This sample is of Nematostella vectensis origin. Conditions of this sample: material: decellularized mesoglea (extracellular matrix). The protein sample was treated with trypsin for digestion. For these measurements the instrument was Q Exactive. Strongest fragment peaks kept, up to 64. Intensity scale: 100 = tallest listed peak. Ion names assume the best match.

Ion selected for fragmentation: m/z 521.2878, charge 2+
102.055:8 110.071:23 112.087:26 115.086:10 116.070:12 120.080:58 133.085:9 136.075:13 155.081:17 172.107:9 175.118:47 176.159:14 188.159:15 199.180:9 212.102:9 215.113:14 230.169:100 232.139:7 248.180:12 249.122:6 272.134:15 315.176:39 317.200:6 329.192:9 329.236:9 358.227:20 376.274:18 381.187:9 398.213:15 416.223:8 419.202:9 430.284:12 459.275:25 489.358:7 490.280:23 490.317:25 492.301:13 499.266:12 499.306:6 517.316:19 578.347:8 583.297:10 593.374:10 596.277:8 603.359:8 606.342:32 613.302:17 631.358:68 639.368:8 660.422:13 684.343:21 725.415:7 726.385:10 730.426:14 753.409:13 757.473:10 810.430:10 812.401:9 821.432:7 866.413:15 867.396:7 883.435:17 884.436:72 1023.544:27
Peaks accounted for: {"immonium R-NH3": 112.087, "immonium F": 120.080, "y1": 175.118, "y2-NH3": 215.113, "tag ion": 230.169, "y2": 232.139, "y3-NH3": 272.134, "b1": 358.227, "y4-NH3": 419.202, "b2": 459.275, "a3": 578.347, "y5": 583.297, "b3": 606.342, "y6": 684.343, "a4": 725.415, "b4": 753.409, "b5": 810.430}
Potential peptides:
  (tmt)-QTFFGGR [98%]
Error: +0.4 ppm
Share of listed intensity explained: 37%
Bonds covered: 6 of 6
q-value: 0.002
Protein: Heparanase (NEMVEDRAFT_v1g132247, A7SUG9)
Taxon: Nematostella vectensis
Order not shown by the fragments: none